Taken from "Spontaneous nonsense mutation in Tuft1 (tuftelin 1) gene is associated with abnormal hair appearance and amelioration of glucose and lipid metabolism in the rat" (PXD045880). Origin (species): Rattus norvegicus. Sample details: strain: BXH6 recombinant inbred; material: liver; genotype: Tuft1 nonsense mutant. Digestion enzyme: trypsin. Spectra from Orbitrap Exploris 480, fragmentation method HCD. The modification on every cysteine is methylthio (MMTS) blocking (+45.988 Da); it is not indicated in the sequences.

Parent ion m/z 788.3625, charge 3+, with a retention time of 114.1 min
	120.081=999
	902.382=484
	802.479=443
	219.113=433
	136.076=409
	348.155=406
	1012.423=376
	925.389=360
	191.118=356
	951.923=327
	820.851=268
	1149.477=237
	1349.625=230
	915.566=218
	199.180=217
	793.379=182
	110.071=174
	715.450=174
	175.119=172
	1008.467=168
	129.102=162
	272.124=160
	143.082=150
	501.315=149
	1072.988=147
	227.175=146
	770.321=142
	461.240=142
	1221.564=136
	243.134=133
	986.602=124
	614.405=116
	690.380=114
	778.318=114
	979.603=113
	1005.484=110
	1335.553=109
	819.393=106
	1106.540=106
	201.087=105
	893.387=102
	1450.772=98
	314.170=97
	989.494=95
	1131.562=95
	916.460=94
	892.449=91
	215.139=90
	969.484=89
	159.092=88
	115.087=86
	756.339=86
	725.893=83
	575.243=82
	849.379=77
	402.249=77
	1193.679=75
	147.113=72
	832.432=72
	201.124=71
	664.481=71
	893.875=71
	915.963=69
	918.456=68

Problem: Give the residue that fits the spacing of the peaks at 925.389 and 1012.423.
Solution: That is a gap of 87.034, so it matches serine (S) (residue mass 87.032).

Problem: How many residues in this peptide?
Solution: Residue count: 19.

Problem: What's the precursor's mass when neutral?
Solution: 2362.066 Da, which is the difference m/z − 1.00728 multiplied by 3.

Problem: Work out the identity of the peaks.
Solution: 175.119 [y(1)] | 925.389 [y(7)] | 1012.423 [y(8)] | 1149.477 [y(9)] | 575.243 [y(9)^2+] | 1335.553 [y(10)] | 770.321 [y(12)^2+] | 820.851 [y(13)^2+] | 902.382 [y(14)^2+] | 951.923 [y(15)^2+] | 1008.467 [y(16)^2+] | 1072.988 [y(17)^2+] | 219.113 [b(2)] | 348.155 [b(3)] | 461.240 [b(4)] | 893.387 [y(14)-H2O^2+] | 893.875 [y(14)-NH3^2+] | 191.118 [a(2)] | 201.087 [internal-AE] | 215.139 [internal-EL-CO] | 243.134 [internal-EL] | 314.170 [internal-AEL] | 110.071 [imm H] | 120.081 [imm F] | 136.076 [imm Y] | 159.092 [imm W]

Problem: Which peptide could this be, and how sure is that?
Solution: FAELVYTGFWHSPECEFVR [almost certain, 99%]